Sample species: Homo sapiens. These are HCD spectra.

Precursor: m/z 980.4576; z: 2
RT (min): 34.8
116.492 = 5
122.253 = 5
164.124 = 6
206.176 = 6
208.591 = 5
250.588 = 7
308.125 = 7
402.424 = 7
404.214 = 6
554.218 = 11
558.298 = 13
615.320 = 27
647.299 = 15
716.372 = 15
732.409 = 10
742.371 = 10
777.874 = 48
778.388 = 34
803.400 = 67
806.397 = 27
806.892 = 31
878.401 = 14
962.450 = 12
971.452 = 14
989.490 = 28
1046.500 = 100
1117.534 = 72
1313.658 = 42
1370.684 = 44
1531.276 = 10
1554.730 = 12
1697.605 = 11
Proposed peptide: SSSSGPSGPVAGWSTGPSGAAR
Reliability: near certain
Modifications: none; Theoretical neutral mass: 1958.9082 Da; Mass error: -3.9 ppm; Cleavages seen: 11 of 21; Observed mass: 1958.901 Da; Stretches of unproven order: P6-S7, P9-V10, P17-R22
Peak assignments:
1046.500  y11
1117.534  y12
803.400  y9
777.874  y17^2+
1370.684  y15
1313.658  y14
806.892  y18^2+ 13C
989.490  y10
615.320  y7
806.397  y18^2+
716.372  y8
971.452  b12
558.298  y6